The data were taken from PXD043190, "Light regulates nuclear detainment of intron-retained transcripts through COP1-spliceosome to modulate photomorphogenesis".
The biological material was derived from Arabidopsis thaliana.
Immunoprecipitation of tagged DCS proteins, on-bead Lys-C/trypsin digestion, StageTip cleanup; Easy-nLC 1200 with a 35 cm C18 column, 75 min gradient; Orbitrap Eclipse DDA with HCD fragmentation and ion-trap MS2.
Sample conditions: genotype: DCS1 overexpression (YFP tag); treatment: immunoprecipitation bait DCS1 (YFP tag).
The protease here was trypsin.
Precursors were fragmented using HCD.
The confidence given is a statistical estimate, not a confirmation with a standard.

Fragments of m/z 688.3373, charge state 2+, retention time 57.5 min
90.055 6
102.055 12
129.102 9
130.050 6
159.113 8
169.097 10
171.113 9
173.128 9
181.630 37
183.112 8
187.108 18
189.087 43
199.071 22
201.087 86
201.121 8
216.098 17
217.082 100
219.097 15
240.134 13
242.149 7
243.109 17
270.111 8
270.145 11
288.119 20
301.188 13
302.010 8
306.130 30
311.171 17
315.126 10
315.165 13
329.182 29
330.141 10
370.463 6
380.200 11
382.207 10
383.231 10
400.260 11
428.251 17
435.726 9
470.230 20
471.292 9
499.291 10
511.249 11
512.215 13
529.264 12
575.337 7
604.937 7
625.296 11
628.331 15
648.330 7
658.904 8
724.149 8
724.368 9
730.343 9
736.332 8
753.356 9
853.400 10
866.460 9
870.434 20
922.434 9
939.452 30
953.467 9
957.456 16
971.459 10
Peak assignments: 90.055 = y(1) +A, 219.097 = y(2) +E, 306.130 = y(3) +S, 187.108 = b(2) +VS, 315.165 = b(4) +AG, 428.251 = b(5) +L, 499.291 = b(6) +A, 628.331 = b(7) +E, 870.434 = b(9) +NQ, 957.456 = b(10) +S, 201.087 = y(2)-18, 288.119 = y(3)-18, 730.343 = y(7)-18, 169.097 = b(2)-18, 240.134 = b(3)-18, 724.368 = b(8)-18, 853.400 = b(9)-17, 939.452 = b(10)-18, 159.113 = a(2), 471.292 = a(6), 216.098 = int(SAG), 242.149 = int(AGL), 311.171 = int(QSL-18), 329.182 = int(QSL), 330.141 = int(NQS), 102.055 = immonium E
Best candidate: VSAGLAENQSLSEA
Assignment confidence: 99%
Modified residues: none | Monoisotopic mass: 1374.6627 Da | Precursor error: -1.9 ppm | Backbone bonds with an ion: 10 of 13 | Precursor neutral mass: 1374.660 Da | Specificity: one end was not made by the enzyme | Order not shown by the fragments: V1-S2, A3-G4, N8-Q9